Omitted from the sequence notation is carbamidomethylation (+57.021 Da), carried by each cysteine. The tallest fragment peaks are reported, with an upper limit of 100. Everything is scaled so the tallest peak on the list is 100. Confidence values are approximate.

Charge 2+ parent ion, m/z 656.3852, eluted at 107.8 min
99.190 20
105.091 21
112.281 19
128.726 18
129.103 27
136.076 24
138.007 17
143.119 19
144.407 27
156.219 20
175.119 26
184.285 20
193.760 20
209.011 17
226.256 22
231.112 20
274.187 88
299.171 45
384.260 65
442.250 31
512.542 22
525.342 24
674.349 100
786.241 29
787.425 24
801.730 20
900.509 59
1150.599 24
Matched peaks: 175.119 = y1, 274.187 = y2, 299.171 = b4, 442.250 = y8-NH3²⁺, 525.342 = b6, 674.349 = y6, 787.425 = y7, 900.509 = y8
Peptide: AGLGILLPSTDVR
Chance of being right: 99%
Molecular formula: C58H102N16O18 | Calculated monoisotopic mass: 1310.7558 Da | Intensity explained: 46% | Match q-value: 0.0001 | Order not shown by the fragments: A1-G4, P8-D11

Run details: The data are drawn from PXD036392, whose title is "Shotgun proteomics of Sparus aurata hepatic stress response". Taxon: Sparus aurata. Experimental condition: material: liver; trial: overcrowding; time: 54 days. The enzyme used for digestion was trypsin. Instrument | Q Exactive.